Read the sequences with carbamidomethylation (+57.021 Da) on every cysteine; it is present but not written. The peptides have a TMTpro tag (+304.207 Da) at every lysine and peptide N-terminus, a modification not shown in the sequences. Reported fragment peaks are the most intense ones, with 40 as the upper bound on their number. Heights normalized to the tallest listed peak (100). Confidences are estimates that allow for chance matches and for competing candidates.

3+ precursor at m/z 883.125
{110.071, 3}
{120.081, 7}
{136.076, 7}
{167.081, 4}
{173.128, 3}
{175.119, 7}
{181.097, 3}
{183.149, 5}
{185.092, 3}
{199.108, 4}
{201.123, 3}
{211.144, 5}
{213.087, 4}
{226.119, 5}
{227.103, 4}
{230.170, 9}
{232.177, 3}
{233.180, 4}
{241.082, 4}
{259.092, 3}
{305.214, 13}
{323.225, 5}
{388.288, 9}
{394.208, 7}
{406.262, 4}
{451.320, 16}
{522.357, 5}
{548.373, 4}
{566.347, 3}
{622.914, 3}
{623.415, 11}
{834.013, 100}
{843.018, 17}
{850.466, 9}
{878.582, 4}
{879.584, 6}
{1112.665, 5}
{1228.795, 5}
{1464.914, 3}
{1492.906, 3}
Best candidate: TPSEAERWLEEVS(ph)QVAK, probability 45% / TPS(ph)EAERWLEEVSQVAK, probability 10%
The fragments leave the site open.
Measured neutral mass: 2646.353 Da
Labelled peaks (first sequence):
ion	m/z
y1	451.320
whole tag	305.214
p-H3PO4 3+	850.466
y2	522.357
b1	406.262

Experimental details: The sample was sourced from Homo sapiens. Conditions of this sample: material: cortical organoids. The enzyme used for digestion was trypsin. Recorded with HCD fragmentation (instrument: Orbitrap Fusion Lumos).